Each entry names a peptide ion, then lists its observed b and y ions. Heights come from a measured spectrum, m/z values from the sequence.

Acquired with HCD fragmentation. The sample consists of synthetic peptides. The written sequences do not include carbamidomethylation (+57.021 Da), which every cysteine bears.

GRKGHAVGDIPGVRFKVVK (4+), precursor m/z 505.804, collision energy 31
147.113	83	y1
246.181	22	y2
268.656	61	b5++
304.175	100	b6++
353.709	78	b7++
382.220	6	b8++
439.733	72	b9++
496.275	61	b10++
515.332	39	y9++
536.305	22	b5
559.322	17	b16+++
571.874	50	y10++
592.344	22	b17+++
607.342	11	b6
625.367	28	b18+++
657.898	94	y12++
707.432	50	y13++
742.951	17	y14++
838.479	6	b16++
878.459	11	b9
1029.657	11	y9

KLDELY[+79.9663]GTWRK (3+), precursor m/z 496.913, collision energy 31
147.113	18	y1
242.186	8	b2
245.150	13	y3++
295.674	13	y4++
303.214	16	y2
324.185	18	y5++
357.213	12	b3
445.700	36	y6++
486.256	17	b4
489.293	46	y3
502.242	47	y7++
566.763	21	y8++
590.341	20	y4
599.340	37	b5
624.276	100	y9++
647.362	93	y5
671.813	28	b10++
680.818	99	y10++
842.370	3	b6
890.392	57	y6
899.391	7	b7
1003.476	19	y7
1132.519	4	y8
1247.546	6	y9

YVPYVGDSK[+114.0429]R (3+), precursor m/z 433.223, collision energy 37
175.119	32	y1
263.139	20	b2
310.162	1	y4++
360.192	9	b3
388.206	1	y6++
417.257	6	y2
504.289	69	y3
518.265	1	y8++
619.316	35	y4
676.337	100	y5
775.406	100	y6
938.469	58	y7

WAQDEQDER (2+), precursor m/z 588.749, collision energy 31
175.119	14	y1
258.124	36	b2
304.162	64	y2
386.182	8	b3
419.188	17	y3
460.191	6	y7++
501.209	4	b4
547.247	29	y4
676.290	42	y5
791.317	80	y6
919.375	100	y7
990.412	94	y8